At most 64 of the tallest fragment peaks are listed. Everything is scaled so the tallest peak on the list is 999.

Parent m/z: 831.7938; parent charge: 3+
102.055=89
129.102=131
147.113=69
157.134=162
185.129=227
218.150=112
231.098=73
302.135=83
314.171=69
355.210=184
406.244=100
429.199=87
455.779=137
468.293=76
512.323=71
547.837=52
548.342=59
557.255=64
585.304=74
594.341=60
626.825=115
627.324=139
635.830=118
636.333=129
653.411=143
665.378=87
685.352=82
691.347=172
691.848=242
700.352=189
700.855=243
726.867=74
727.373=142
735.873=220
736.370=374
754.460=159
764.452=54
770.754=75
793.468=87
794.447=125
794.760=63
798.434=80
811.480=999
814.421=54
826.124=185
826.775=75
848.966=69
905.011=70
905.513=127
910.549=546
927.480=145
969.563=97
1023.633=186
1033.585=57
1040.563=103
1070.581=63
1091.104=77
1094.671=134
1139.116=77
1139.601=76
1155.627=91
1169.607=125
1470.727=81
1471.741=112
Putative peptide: LAEDQKLELETEALVGTGKIHAK
Estimated confidence: 99%
Calculated monoisotopic mass: 2492.3486 Da; Mass error: +4.4 ppm; Bonds covered: 20 of 22; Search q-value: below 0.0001; Source protein: DNA-directed RNA polymerase subunit Rpo3 (rpoD, Q6LXM8); Protein's organism: Methanococcus maripaludis; Precursor neutral mass: 2492.360 Da; Order taken from the database: L1-A2, G18-K19
Fragment assignments:
102.055 → Imm-E
129.102 → y1-H2O
147.113 → y1
157.134 → a2
185.129 → b2
218.150 → y2
231.098 → ET internal
302.135 → TEA internal
314.171 → b3
355.210 → y3
406.244 → y8^2
429.199 → b4
455.779 → y9^2
468.293 → y4
512.323 → y10^2
547.837 → y11^2
548.342 → y11^2 iso1
557.255 → b5
585.304 → b10^2
626.825 → b11-H2O^2
627.324 → b11-NH3^2
635.830 → b11^2
636.333 → b11^2 iso1
653.411 → y6
685.352 → b6
691.347 → b12-H2O^2
691.848 → b12-H2O^2 iso1
700.352 → b12^2
700.855 → b12^2 iso1
726.867 → b13-H2O^2
735.873 → b13^2
736.370 → b13^2 iso1
754.460 → y7
793.468 → y8-H2O
794.447 → y8-NH3
798.434 → b7
811.480 → y8
826.124 → p-NH3^3
905.011 → y17^2
905.513 → y17^2 iso1
910.549 → y9
927.480 → b8
1023.633 → y10
1040.563 → b9
1094.671 → y11
1169.607 → b10
1470.727 → b13
1471.741 → b13 iso1

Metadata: Species listed for the study: Nitratidesulfovibrio vulgaris str. Hildenborough and Methanococcus maripaludis S2. Sample conditions: treatment: monoculture; material: whole cells; medium: CCMA medium, anaerobic, 37 °C; time: stationary phase. The protease here was trypsin. Peptides were fragmented with HCD and the spectra were recorded on Orbitrap Exploris 480.